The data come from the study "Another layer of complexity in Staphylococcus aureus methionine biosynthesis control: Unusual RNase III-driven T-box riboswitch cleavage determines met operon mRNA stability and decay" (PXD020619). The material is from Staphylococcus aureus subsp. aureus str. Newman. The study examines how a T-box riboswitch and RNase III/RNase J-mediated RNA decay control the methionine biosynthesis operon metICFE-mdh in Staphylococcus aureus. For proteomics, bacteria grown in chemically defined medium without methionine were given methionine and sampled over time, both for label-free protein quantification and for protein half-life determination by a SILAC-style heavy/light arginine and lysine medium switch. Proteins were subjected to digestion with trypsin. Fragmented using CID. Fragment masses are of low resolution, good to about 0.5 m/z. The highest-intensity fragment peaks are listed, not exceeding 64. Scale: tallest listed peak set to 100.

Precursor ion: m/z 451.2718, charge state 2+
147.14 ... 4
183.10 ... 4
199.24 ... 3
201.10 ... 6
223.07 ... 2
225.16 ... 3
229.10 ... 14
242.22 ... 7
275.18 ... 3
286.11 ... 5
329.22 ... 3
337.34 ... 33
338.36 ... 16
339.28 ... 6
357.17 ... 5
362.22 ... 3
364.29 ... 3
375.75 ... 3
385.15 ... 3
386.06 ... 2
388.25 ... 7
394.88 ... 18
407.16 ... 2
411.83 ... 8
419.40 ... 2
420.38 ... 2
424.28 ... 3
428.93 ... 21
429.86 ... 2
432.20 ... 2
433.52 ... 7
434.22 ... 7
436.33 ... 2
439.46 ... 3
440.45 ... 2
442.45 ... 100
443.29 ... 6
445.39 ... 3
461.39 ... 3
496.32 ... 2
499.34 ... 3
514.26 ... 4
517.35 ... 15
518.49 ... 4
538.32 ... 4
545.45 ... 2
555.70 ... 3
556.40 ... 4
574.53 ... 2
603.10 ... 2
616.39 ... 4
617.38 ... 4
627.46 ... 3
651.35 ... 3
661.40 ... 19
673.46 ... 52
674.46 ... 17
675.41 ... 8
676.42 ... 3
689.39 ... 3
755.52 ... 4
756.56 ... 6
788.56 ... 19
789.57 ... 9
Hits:
1) IDGVEIKK	0.99
Modified residues: none
Calculated mass: 900.5280 Da
Precursor mass error: +1.1 ppm
Explained intensity: 62%
Cleavages seen: 7 of 7
Source protein: Uncharacterized protein SAV1226 (SAV1226, Q99UP2)
Residues: 458-465
Species: Staphylococcus aureus
Neutral mass: 900.529 Da
Annotation:
- y1, 147.14
- y2, 275.18
- y3, 388.25
- y4, 517.35
- y5, 616.39
- y6, 673.46
- y6(2+), 337.34
- y7, 788.56
- y7(2+), 394.88
- b2, 229.10
- b3, 286.11
- b4, 385.15
- b5, 514.26
- b6, 627.46
- b7, 755.52
- y4-H2O, 499.34
- b5-H2O, 496.32
- a2, 201.10
- precursor-H2O(2+), 442.45
- y4 M+1, 518.49
- y6 M+1, 674.46
- y7 M+1, 789.57